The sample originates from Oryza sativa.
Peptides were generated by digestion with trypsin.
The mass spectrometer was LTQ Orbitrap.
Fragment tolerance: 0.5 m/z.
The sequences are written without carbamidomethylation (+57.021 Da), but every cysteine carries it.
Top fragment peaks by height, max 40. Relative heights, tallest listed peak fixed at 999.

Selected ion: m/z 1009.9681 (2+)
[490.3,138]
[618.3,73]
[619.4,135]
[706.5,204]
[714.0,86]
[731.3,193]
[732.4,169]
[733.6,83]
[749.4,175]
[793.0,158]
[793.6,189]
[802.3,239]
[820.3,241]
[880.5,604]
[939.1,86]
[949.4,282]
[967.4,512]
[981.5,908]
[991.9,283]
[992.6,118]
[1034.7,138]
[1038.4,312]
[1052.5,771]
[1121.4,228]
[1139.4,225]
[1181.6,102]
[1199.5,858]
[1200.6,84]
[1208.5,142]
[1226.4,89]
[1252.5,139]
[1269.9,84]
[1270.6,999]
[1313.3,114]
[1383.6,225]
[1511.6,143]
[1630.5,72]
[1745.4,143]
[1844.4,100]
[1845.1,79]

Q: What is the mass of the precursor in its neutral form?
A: The m/z less the proton mass (1.00728), all multiplied by 2, is 2017.922 Da.

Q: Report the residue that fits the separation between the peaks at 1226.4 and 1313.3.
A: The two peaks differ by 86.9; this matches serine (S), residue mass 87.0.

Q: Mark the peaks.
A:
490.3,y4 or b5-H2O
618.3,b6-H2O
619.4,y5
706.5,y6
731.3,b7-H2O
749.4,b7
793.6,y7
802.3,b8-H2O
820.3,b8
880.5,y8
949.4,b9-H2O
967.4,b9
981.5,y9
1038.4,b10
1052.5,y10
1121.4,b11-H2O
1139.4,b11
1181.6,y11-H2O
1199.5,y11
1200.6,y11 13C
1208.5,b12-H2O
1226.4,b12
1252.5,y12-H2O
1270.6,y12
1313.3,b13
1383.6,y13
1511.6,y14 or b15-H2O
1630.5,b16
1845.1,b18

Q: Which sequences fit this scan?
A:
1) GFSDTQIAFATSSSETDVR (99%)

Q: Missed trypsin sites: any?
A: No, none.

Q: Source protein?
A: Carbamoyl phosphate synthase arginine-specific large chain, chloroplastic (CARB, B9EXM2), residues 566 to 584.